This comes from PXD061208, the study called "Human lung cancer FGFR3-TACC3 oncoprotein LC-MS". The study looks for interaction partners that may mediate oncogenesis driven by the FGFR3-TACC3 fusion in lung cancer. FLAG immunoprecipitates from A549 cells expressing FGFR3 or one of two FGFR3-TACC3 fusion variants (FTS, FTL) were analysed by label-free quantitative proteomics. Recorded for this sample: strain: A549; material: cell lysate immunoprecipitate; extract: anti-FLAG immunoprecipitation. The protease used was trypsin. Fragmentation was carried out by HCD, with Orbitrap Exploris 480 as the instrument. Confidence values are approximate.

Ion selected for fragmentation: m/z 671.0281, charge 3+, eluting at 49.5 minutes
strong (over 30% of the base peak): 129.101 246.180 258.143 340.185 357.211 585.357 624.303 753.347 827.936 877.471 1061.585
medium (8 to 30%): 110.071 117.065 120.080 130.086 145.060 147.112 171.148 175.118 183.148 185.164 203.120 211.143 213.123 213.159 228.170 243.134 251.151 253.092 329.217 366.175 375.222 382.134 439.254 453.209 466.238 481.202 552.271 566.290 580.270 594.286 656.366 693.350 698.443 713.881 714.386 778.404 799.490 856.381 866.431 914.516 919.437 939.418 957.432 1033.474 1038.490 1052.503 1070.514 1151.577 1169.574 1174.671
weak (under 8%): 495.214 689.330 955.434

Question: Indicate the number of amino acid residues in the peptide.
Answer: Its length is 18 residues.

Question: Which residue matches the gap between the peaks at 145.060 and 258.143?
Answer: gap=113.083; residue=leucine or isoleucine (L/I); residue mass=113.084

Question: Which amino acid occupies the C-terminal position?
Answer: Residue: lysine (K).

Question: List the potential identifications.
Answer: SGLVVEDHLFDTLPLEVK, 0.99

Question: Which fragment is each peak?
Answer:
b3	258.14
y5	585.36
y9	1061.59
internal-PLE	340.19
y2	246.18
y14++	827.94
b4	357.21
y1-H2O	129.10
y15++	877.47
y1	147.11
y10	1174.67
y8	914.52
internal-LV-CO	185.16
internal-LP	211.14
b2	145.06
imm(F)	120.08
imm(H)	110.07
y7	799.49
internal-VEDH	481.20
internal-EDH	382.13
internal-PLEV	439.25
internal-DH	253.09
internal-LP-CO	183.15
y1-NH3	130.09
y13++	778.40
a4	329.22
y12++ iso1	714.39
a2	117.07
internal-LV	213.16
y6	698.44
y11++	656.37
internal-LE	243.13
y3	375.22
internal-HL	251.15
internal-DHL	366.18
y2-H2O	228.17
y12++	713.88
internal-EDHL	495.21

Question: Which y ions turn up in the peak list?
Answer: y1, y2, y3, y5, y6, y7, y8, y9, y10, y11, y12, y13, y14 and y15.

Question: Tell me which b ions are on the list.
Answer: b2, b3 and b4.